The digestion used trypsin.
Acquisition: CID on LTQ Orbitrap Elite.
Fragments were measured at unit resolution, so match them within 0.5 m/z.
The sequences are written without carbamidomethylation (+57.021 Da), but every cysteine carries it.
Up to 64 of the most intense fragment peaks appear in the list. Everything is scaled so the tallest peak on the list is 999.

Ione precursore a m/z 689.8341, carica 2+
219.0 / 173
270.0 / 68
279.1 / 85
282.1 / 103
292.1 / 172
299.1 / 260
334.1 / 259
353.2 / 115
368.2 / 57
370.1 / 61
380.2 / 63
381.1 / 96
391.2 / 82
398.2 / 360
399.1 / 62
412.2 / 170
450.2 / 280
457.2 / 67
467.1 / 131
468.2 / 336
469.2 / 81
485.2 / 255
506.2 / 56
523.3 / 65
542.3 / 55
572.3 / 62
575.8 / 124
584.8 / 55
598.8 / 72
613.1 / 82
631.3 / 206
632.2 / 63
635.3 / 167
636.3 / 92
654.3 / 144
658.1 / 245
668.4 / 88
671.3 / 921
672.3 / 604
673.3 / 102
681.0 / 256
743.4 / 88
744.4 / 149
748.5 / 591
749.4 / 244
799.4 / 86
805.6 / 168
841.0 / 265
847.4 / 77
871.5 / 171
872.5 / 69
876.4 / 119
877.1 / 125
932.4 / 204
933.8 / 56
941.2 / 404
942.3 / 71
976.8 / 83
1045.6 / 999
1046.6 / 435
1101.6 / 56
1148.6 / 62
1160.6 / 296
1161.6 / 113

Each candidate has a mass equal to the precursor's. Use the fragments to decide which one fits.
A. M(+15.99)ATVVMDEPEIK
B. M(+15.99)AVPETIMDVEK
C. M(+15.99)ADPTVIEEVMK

Option C, M(+15.99)ADPTVIEEVMK. Number of matched b and y ions: 2 for A, 3 for B and 12 for C.

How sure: 0.99
Interpreted peaks:
* 219.0 = b2
* 334.1 = b3
* 506.2 = y4
* 523.3 = y9++
* 631.3 = b6
* 632.2 = b6 isotope
* 635.3 = y5
* 636.3 = y5 isotope
* 681.0 = precursor-H2O++
* 744.4 = b7
* 748.5 = y6
* 749.4 = y6 isotope
* 847.4 = y7
* 1045.6 = y9
* 1046.6 = y9 isotope
* 1101.6 = b10
* 1160.6 = y10
* 1161.6 = y10 isotope